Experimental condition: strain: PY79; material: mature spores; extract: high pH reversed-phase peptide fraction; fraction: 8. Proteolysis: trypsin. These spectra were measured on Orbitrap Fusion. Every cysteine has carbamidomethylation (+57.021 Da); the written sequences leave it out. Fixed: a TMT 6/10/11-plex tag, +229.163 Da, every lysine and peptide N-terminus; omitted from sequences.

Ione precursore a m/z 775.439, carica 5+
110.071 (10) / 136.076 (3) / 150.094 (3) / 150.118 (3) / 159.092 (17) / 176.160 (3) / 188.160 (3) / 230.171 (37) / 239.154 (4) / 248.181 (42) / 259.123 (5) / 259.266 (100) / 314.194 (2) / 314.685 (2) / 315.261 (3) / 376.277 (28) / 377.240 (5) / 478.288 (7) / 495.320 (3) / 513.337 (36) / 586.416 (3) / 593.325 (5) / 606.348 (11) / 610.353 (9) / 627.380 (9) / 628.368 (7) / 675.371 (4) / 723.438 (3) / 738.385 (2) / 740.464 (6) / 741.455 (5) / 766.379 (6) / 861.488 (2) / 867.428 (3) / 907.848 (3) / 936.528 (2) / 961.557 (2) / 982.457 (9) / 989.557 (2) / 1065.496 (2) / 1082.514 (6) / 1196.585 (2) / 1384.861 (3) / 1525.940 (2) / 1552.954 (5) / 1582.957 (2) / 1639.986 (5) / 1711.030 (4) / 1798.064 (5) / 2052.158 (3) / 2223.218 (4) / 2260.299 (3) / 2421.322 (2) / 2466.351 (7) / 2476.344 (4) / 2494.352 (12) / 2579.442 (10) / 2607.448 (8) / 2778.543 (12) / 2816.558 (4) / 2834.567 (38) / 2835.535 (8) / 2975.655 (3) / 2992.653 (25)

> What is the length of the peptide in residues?
Number of residues: 26.

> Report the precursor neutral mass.
3872.159 Da, the result of (m/z minus 1.00728) times 5.

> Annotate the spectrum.
376.277 [y(1) +K], 513.337 [y(2) +H], 627.380 [y(3) +N], 314.194 [y(3)(2+)], 740.464 [y(4) +I], 377.240 [b(1) +F], 478.288 [b(2) +T], 606.348 [b(3) +Q], 766.379 [b(4) +C], 867.428 [b(5) +T], 1082.514 [b(7) +NT], 2494.352 [b(16)], 2607.448 [b(17) +I], 2834.567 [b(20) +LGG], 610.353 [y(3)-17], 723.438 [y(4)-17], 1065.496 [b(7)-17], 2476.344 [b(16)-18], 2816.558 [b(20)-18], 738.385 [a(4)], 2579.442 [a(17)], 110.071 [immonium H], 159.092 [immonium W], 230.171 [whole tag]

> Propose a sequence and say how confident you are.
FTQCTNTISPEKKPSSILGGWIINHK
Assignment confidence: fairly high, 90%
Alternative assignments: none

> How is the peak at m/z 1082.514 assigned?
m/z 1082.514 = b(7); the first 7 residues (FTQCTNT), charge 1+.

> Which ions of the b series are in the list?
b1, b2, b3, b4, b5, b7, b16, b17 and b20.